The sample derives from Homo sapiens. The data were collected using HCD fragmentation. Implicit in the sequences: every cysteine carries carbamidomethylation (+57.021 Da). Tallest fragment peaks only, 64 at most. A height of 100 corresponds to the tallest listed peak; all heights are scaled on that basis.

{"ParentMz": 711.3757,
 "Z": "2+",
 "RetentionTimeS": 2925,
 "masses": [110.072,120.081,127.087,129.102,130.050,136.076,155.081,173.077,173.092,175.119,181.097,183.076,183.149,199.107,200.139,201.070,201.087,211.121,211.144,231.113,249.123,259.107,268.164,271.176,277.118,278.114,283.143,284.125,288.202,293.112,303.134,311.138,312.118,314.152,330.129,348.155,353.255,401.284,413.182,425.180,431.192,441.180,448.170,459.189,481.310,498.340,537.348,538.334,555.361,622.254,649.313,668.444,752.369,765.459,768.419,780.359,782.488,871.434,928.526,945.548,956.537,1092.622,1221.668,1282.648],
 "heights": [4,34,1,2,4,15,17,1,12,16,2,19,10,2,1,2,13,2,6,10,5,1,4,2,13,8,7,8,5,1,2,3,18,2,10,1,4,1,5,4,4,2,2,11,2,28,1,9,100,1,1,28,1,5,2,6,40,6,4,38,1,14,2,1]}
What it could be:
1) EAEFYNIGPLIR - 0.99
PTMs: none; Calculated monoisotopic mass: 1420.7351 Da; Error: +1.3 ppm; Matched intensity: 87%; Cleavages seen: 10 of 11; Source protein: BTB/POZ domain-containing protein KCTD17 (KCTD17, Q8N5Z5); Position in protein: 104-115; Neutral mass: 1420.737 Da
Peak assignments: 555.361: y(5) | 782.488: y(7) | 945.548: y(8) | 120.081: Imm-F | 668.444: y(6) | 498.340: y(4) | 183.076: b(2)-H2O | 312.118: b(3)-H2O | 155.081: int GP | 175.119: y(1) | 136.076: Imm-Y | 1092.622: y(9) | 277.118: int EF | 201.087: b(2) | 173.092: a(2) | 459.189: b(4)-H2O | 183.149: int PL-CO | 330.129: b(3) | 538.334: y(5)-NH3 | 278.114: int YN | 283.143: int FY-CO | 211.144: int PL | 288.202: y(2) | 765.459: y(7)-NH3 | 249.123: int EF-CO | 928.526: y(8)-NH3 | 425.180: int FYN | 268.164: int IGP | 311.138: int FY | 1221.668: y(10) | 481.310: y(4)-NH3 | 271.176: y(2)-NH3 | 401.284: y(3) | 622.254: b(5)-H2O | 348.155: int AEF | 259.107: int EF-H2O | 127.087: int GP-CO